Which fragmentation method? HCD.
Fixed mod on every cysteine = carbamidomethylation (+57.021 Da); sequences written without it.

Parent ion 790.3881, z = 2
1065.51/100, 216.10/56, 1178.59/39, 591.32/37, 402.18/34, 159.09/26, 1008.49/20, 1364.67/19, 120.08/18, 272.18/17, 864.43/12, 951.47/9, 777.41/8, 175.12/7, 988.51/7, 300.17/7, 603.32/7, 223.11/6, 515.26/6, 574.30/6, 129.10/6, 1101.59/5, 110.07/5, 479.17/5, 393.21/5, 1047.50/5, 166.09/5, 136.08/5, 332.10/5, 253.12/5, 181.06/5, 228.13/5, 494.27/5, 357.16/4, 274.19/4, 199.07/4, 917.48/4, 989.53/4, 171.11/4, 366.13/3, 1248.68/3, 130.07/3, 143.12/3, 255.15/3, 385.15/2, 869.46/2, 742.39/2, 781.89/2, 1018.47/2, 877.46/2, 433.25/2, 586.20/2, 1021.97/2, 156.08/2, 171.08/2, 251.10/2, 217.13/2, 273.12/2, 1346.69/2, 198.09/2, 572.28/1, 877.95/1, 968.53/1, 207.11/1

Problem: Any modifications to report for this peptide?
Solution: No reportable modification.

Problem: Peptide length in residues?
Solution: Number of residues: 14.

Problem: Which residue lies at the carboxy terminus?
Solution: Arginine [R].

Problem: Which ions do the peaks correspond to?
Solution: 175.12 (y1 +R); 274.19 (y2 +V); 494.27 (y4 +GY); 591.32 (y5 +P); 777.41 (y6 +W); 864.43 (y7 +S); 951.47 (y8 +S); 1008.49 (y9 +G); 1065.51 (y10 +G); 1178.59 (y11 +L); 1364.67 (y12 +W); 216.10 (b2 +SQ); 402.18 (b3 +W); 515.26 (b4 +L); 572.28 (b5 +G); 574.30 (y5-NH3); 1047.50 (y10-H2O); 198.09 (b2-H2O); 199.07 (b2-NH3); 385.15 (b3-NH3); 143.12 (internal LG-CO); 171.11 (internal LG); 228.13 (internal LGG); 272.18 (internal WL-CO); 300.17 (internal WL); 136.08 (Imm-Y); 159.09 (Imm-W)

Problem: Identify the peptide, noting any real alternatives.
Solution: SQWLGGSSWPGYVR - 99%

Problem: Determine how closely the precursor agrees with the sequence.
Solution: Compared with the calculated m/z (790.3862), the error amounts to +2.4 ppm.